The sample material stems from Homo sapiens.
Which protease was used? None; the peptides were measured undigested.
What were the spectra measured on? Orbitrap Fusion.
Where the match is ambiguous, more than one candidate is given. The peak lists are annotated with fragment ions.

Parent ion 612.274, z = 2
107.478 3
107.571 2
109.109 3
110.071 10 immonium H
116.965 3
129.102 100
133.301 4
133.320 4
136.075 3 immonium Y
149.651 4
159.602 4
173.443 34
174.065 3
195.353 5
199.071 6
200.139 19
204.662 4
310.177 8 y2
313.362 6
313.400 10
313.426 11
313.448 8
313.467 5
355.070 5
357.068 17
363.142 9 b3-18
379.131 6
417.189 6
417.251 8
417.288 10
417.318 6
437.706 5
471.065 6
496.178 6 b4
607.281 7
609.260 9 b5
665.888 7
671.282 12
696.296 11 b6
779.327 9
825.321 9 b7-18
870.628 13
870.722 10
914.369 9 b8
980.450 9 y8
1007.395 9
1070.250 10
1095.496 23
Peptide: NEHDLSM[Oxidation]AKY (0.99)
Modified residues: oxidation on M7; Monoisotopic mass: 1222.5288 Da; Share of listed intensity explained: 17%; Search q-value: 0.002; From protein: DCC-interacting protein 13-beta (APPL2, Q8NEU8); Precursor neutral mass: 1222.533 Da